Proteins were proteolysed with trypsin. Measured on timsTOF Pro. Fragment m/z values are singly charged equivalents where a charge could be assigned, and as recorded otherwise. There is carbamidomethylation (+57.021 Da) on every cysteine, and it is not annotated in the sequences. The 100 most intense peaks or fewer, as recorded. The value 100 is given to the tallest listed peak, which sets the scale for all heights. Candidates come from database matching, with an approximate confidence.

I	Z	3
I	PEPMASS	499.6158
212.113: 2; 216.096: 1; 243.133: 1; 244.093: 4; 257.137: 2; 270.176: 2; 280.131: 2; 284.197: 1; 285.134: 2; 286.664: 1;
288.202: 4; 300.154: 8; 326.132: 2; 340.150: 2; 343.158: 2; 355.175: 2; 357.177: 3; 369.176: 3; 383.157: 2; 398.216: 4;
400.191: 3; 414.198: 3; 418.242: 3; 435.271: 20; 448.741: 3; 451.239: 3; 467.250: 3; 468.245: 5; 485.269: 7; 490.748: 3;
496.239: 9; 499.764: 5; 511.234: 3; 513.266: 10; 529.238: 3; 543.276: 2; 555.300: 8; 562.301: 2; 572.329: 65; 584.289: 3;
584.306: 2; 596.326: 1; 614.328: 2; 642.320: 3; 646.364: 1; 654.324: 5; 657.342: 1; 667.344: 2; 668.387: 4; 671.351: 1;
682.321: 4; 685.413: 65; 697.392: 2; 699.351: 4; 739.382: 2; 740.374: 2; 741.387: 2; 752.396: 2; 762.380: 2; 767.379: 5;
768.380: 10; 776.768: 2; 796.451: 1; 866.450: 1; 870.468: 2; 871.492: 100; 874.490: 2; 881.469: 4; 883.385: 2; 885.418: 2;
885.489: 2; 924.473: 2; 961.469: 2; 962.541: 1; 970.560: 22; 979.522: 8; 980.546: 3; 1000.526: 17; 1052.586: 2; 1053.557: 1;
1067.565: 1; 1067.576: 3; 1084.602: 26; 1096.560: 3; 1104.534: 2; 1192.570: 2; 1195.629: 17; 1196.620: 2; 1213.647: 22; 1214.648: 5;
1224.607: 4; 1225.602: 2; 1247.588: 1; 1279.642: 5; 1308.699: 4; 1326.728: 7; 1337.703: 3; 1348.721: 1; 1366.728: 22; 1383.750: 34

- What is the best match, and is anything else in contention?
  IGLENVWLHFIR
Probability correct: 0.99
Close rivals: none

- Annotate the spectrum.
  y2 (288.202) | y3 (435.271) | y4 (572.329) | y4(2+) (286.664) | y5 (685.413) | y6 (871.492) | y7 (970.560) | y8 (1084.602) | y9 (1213.647) | y10 (1326.728) | y11 (1383.750) | b3 (284.197) | y3-NH3 (418.242) | y4-NH3 (555.300) | y5-NH3 (668.387) | y8-NH3 (1067.576) | y9-H2O (1195.629) | y11-NH3 (1366.728) | internal EN-CO (216.096) | internal LE (243.133) | internal EN (244.093) | internal HF-CO (257.137) | internal HF (285.134) | internal GLE (300.154) | internal ENV (343.158) | internal LEN (357.177) | internal LHF (398.216) | internal GLEN (414.198) | internal ENVW (529.238) | y9+i (1214.648)

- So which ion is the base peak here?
  The ion at m/z 871.492 is y6, corresponding to the last 6 residues (WLHFIR), charge 1+.

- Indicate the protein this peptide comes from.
  Procollagen-lysine,2-oxoglutarate 5-dioxygenase 2 (Plod2, Q9R0B9), residues 616 to 627.

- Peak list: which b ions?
  b3.